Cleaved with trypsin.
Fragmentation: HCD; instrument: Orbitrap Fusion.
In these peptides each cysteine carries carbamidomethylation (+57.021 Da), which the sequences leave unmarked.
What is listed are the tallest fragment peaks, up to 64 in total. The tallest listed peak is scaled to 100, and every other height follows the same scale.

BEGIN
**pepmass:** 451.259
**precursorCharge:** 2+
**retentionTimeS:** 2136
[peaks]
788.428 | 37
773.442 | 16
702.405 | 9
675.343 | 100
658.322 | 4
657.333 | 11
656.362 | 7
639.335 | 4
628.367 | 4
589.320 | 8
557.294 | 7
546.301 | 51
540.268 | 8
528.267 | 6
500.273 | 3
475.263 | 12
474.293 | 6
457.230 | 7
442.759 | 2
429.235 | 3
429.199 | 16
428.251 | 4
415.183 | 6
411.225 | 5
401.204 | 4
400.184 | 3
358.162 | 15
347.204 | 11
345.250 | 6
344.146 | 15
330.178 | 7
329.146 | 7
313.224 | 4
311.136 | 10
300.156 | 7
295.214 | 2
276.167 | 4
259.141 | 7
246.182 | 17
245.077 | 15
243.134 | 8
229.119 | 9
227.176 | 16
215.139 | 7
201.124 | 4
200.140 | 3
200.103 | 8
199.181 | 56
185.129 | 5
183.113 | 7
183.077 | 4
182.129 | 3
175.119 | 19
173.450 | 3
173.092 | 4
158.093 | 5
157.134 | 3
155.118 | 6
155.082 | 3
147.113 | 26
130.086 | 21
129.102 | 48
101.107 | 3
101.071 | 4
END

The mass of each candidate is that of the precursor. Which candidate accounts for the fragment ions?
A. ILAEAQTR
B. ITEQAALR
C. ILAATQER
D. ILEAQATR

The answer is D.

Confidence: 0.99
Ions assigned: [(675.34, "y6"), (199.18, "a2"), (546.30, "y5"), (788.43, "y7"), (175.12, "y1"), (227.18, "b2"), (475.26, "y4"), (657.33, "y6-H2O"), (347.20, "y3"), (311.14, "EAQ-H2O internal"), (243.13, "LE internal"), (200.10, "AQ internal"), (215.14, "LE-CO internal"), (259.14, "y2-NH3"), (330.18, "y3-NH3"), (329.15, "EAQ internal"), (158.09, "y1-NH3"), (276.17, "y2"), (658.32, "y6-NH3"), (101.07, "Imm-Q"), (173.09, "AT internal"), (155.08, "AT-H2O internal"), (400.18, "EAQA internal")]